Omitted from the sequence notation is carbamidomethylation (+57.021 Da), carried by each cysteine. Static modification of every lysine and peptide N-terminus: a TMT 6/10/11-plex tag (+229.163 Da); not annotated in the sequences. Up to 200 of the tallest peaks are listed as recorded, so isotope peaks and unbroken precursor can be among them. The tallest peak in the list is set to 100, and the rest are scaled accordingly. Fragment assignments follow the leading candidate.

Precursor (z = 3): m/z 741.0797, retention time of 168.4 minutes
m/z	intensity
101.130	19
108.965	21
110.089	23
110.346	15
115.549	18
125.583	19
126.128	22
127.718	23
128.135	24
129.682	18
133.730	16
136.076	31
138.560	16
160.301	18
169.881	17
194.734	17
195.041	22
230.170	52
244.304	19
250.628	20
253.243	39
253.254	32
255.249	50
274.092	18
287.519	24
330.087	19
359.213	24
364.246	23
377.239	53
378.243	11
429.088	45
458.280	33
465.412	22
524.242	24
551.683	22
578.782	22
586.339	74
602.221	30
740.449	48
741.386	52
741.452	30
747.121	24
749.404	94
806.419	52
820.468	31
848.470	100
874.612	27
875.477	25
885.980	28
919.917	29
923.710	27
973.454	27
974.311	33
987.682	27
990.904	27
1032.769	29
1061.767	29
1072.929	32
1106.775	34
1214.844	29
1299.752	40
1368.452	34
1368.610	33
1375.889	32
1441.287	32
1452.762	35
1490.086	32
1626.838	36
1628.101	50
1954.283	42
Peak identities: 806.42 = y7, 359.21 = b1 +E, 458.28 = b2 +V, 586.34 = b3 +Q, 749.40 = b4 +Y, 848.47 = b5 +V, 136.08 = imm(Y), 230.17 = whole tag, 126.13 = tag reporter, 128.14 = tag reporter
Rank 1: EVQYVVLQNIATMSIQR (0.90)
Calculated mass: 2220.2139 Da
Backbone bonds with an ion: 6 of 16
Taxon: Cyprinodon variegatus
Precursor neutral mass: 2220.217 Da

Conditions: The sample derives from Cyprinodon variegatus. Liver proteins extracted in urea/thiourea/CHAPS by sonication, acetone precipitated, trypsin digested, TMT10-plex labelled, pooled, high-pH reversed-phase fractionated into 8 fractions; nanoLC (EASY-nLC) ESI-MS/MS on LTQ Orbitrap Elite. The sample: run type: fraction series; material: liver; sex: male; TMT mix: 5 ethinyl estradiol 100 ng/L pools and 5 solvent control (DMSO) pools; time: 7 days exposure. The sample was digested using trypsin. MS/MS acquired on LTQ Orbitrap Elite.